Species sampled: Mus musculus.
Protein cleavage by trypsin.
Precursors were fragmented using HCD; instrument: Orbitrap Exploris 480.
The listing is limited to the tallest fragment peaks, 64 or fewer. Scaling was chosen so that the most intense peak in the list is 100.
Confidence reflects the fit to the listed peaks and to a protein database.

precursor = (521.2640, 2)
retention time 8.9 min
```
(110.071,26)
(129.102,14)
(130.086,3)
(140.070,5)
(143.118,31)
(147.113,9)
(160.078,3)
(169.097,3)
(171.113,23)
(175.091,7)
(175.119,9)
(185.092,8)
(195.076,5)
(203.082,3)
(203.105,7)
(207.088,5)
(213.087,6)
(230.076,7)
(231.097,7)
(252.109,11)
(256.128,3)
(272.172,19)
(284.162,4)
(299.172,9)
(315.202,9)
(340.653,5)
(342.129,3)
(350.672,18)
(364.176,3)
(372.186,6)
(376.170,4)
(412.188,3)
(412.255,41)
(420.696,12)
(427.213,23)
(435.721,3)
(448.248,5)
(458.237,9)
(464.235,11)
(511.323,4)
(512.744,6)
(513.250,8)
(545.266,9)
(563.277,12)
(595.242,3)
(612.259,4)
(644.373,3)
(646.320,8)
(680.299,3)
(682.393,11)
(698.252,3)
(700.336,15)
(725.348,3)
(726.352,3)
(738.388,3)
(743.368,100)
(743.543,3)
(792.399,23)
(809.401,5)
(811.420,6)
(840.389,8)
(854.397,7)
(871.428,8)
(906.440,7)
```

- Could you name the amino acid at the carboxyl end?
  The residue is lysine (K).

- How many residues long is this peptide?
  Residues: 10.

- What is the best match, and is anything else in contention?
  ETEGNVPPAK
ID confidence: almost certain, 99%

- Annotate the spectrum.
  412.255 [y4]; 129.102 [y1-H2O]; 682.393 [y7]; 315.202 [y3]; 147.113 [y1]; 203.105 [a2]; 231.097 [b2]; 213.087 [b2-H2O]; 511.323 [y5]; 612.259 [b6-H2O]; 130.086 [y1-NH3]; 342.129 [b3-H2O]
Probable second peptide in the scan: AVQPTSGEPR, charge 2, m/z 521.27; its peaks: 171.113 [b2]; 175.119 [y1]; 272.172 [y2]; 299.172 [b3]; 458.237 [y4]; 545.266 [y5]; 743.368 [y7]; 871.428 [y8]